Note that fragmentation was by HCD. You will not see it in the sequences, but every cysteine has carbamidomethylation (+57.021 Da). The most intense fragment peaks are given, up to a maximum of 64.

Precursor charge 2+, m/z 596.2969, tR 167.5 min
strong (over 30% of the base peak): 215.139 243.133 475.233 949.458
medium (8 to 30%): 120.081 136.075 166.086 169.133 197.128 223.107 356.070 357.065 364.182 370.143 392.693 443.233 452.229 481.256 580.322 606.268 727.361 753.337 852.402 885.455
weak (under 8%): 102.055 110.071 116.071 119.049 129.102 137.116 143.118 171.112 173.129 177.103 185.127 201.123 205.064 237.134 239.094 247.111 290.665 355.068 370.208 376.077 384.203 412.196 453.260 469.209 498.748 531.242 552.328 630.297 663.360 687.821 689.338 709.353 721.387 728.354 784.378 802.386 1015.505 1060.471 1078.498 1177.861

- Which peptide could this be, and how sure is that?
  {"IEPVFHVM[Oxidation]GF": 0.99}

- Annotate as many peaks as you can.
  102.06	imm. E
110.07	imm. H
120.08	imm. F
166.09	y1
169.13	PV-CO internal
197.13	PV internal
205.06	M[Oxidation]G internal
215.14	a2
223.11	y2
237.13	HV internal
243.13	b2
247.11	VM[Oxidation] internal
370.14	y3
384.20	VFH internal
443.23	y8-CH4SO^2
469.21	y4
475.23	y8^2
481.26	PVFH internal
580.32	PVFHV internal
606.27	y5
689.34	y6-CH4SO
727.36	PVFHVM[Oxidation] internal
753.34	y6
852.40	y7
885.46	y8-CH4SO
949.46	y8
1078.50	y9